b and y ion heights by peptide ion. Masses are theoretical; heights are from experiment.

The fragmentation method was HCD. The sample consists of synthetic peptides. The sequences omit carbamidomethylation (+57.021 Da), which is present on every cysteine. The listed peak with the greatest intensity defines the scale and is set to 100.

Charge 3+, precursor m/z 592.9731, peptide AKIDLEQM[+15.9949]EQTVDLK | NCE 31
147.113/32% = y1; 200.139/48% = b2; 260.197/100% = y2; 288.174/1% = y5++; 313.223/16% = b3; 335.692/6% = b6++; 375.224/47% = y3; 399.721/10% = b7++
428.250/30% = b4; 473.239/11% = b8++; 474.292/27% = y4; 490.242/7% = y8++; 537.760/4% = b9++; 541.334/26% = b5; 554.271/7% = y9++; 575.340/73% = y5
601.790/3% = b10++; 670.377/30% = b6; 701.848/2% = b12++; 703.398/40% = y6; 798.436/32% = b7; 832.441/49% = y7; 945.471/8% = b8; 979.477/18% = y8
1074.514/6% = b9; 1107.535/4% = y9; 1202.572/2% = b10; 1236.578/3% = y10

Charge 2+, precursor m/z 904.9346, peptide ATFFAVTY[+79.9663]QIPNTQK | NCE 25
147.113/2% = y1; 173.092/1% = b2; 275.171/4% = y2; 320.160/7% = b3; 376.219/5% = y3; 467.229/9% = b4; 490.262/5% = y4; 538.266/13% = b5
586.771/2% = y9++; 587.315/100% = y5; 636.305/2% = y10++; 637.334/7% = b6; 700.399/12% = y6; 738.382/2% = b7; 745.358/2% = y12++; 818.892/1% = y13++
828.457/6% = y7; 981.412/1% = b8; 1071.487/15% = y8; 1109.470/8% = b9; 1172.535/50% = y9; 1222.554/11% = b10; 1271.603/35% = y10; 1342.640/18% = y11
1489.709/5% = y12

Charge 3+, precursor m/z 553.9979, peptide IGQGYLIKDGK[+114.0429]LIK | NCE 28
147.113/3% = y1; 171.113/6% = b2; 187.144/2% = y3++; 260.197/2% = y2; 299.171/2% = b3; 458.285/2% = y7++; 519.256/1% = b5; 571.369/3% = y9++
632.340/1% = b6; 644.356/1% = b11++; 652.900/2% = y10++; 672.440/2% = y5; 681.411/20% = y11++; 700.898/1% = b12++; 745.424/19% = b7; 757.440/1% = b13++
773.951/100% = y13++; 787.467/4% = y6; 915.562/4% = y7; 1028.646/2% = y8; 1141.730/1% = y9

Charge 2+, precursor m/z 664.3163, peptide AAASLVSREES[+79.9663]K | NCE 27
143.081/56% = b2; 147.113/51% = y1; 214.119/61% = b3; 301.151/48% = b4; 314.111/26% = y2; 414.235/57% = b5; 513.303/33% = b6; 557.761/27% = y9++
593.279/84% = y10++; 756.436/29% = b8; 815.329/87% = y6; 885.479/62% = b9; 914.398/84% = y7; 1014.521/100% = b10; 1027.482/27% = y8; 1114.514/29% = y9

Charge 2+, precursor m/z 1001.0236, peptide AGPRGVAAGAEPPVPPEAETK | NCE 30
147.113/1% = y1; 248.160/6% = y2; 377.203/2% = y3; 382.220/2% = b4; 448.240/6% = y4; 517.773/3% = b12++; 538.310/1% = b6; 566.299/2% = b13++
609.347/1% = b7; 615.833/2% = b14++; 674.336/5% = y6; 680.384/2% = b8; 771.388/100% = y7; 808.442/4% = b10; 877.447/2% = b19++; 927.971/2% = b20++
936.994/2% = y19++; 937.485/52% = b11; 967.509/2% = y9; 1034.538/2% = b12; 1064.562/36% = y10; 1230.659/84% = b14; 1321.663/2% = y13; 1327.712/2% = b15
1392.701/1% = y14; 1463.738/1% = y15; 1553.807/4% = b17; 1753.887/3% = b19

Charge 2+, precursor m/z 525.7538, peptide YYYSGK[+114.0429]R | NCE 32
175.119/4% = y1; 327.134/18% = b2; 362.690/3% = y5++; 417.257/1% = y2; 474.278/11% = y3; 561.310/37% = y4; 724.374/100% = y5; 887.437/19% = y6

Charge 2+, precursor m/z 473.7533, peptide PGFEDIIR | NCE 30
155.081/26% = b2; 175.119/10% = y1; 288.203/3% = y2; 302.150/7% = b3; 396.716/1% = y6++; 401.287/15% = y3; 431.193/4% = b4; 516.314/18% = y4
546.219/6% = b5; 645.357/29% = y5; 659.304/1% = b6; 792.425/33% = y6; 849.446/100% = y7

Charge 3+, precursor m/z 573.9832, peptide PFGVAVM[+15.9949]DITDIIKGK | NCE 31
147.113/5% = y1; 204.134/19% = y2; 245.128/15% = b2; 279.702/3% = y5++; 302.150/11% = b3; 332.229/25% = y3; 337.216/2% = y6++; 387.740/12% = y7++
401.218/15% = b4; 445.313/19% = y4; 472.255/36% = b5; 501.795/3% = y9++; 558.397/15% = y5; 571.324/54% = b6; 575.313/15% = y10++; 624.847/6% = y11++
660.366/17% = y12++; 673.424/35% = y6; 709.900/3% = y13++; 718.359/10% = b7; 738.411/27% = y14++; 774.472/100% = y7; 811.945/19% = y15++; 833.386/53% = b8
887.556/13% = y8; 946.470/3% = b9; 1002.583/24% = y9; 1149.618/9% = y10; 1162.545/6% = b11; 1248.687/3% = y11

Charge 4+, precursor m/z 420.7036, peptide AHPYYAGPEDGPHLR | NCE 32
175.119/31% = y1; 209.103/70% = b2; 235.113/7% = b4++; 261.661/12% = y4++; 288.203/27% = y2; 290.172/24% = y5++; 306.156/11% = b3; 307.491/59% = y8+++
316.645/4% = b5++; 347.685/13% = y6++; 352.164/10% = b6++; 412.206/16% = y7++; 425.262/15% = y3; 460.733/74% = y8++; 469.219/56% = b4; 489.244/31% = y9++
491.237/4% = y13+++; 522.315/22% = y4; 579.336/100% = y5; 632.283/64% = b5; 694.363/74% = y6; 703.320/5% = b6; 823.406/57% = y7; 920.458/5% = y8

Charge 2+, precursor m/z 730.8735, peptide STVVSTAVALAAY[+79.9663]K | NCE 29
147.113/7% = y1; 189.087/12% = b2; 288.155/39% = b3; 387.224/12% = b4; 390.142/14% = y2; 461.180/19% = y3; 532.217/29% = y4; 645.301/20% = y5
716.338/40% = y6; 815.406/38% = y7; 886.443/30% = y8; 987.491/35% = y9; 1074.523/100% = y10; 1173.592/48% = y11; 1272.660/11% = y12

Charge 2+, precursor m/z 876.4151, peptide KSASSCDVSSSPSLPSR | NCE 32
175.119/14% = y1; 216.134/8% = b2; 262.151/6% = y2; 287.171/11% = b3; 359.204/81% = y3; 374.203/7% = b4; 461.235/10% = b5; 472.288/10% = y4
559.320/4% = y5; 621.266/7% = b6; 656.373/65% = y6; 736.293/34% = b7; 743.405/29% = y7; 812.368/8% = y16++; 830.437/32% = y8; 835.361/22% = b8
917.469/100% = y9; 922.393/9% = b9; 1009.425/6% = b10; 1016.537/59% = y10; 1096.458/11% = b11; 1131.564/38% = y11; 1280.542/4% = b13; 1291.595/39% = y12
1378.627/37% = y13; 1393.626/20% = b14; 1465.659/38% = y14; 1536.696/23% = y15; 1623.728/43% = y16

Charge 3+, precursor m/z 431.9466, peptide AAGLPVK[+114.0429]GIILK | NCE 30
143.081/16% = b2; 147.113/13% = y1; 200.103/18% = b3; 260.197/12% = y2; 313.187/5% = b4; 373.281/6% = y3; 393.266/3% = y6++; 410.240/2% = b5
442.800/2% = y7++; 486.365/2% = y4; 491.326/100% = y8++; 509.308/1% = b6; 543.386/17% = y5; 547.868/3% = y9++; 785.524/11% = y6; 884.593/4% = y7
981.646/11% = y8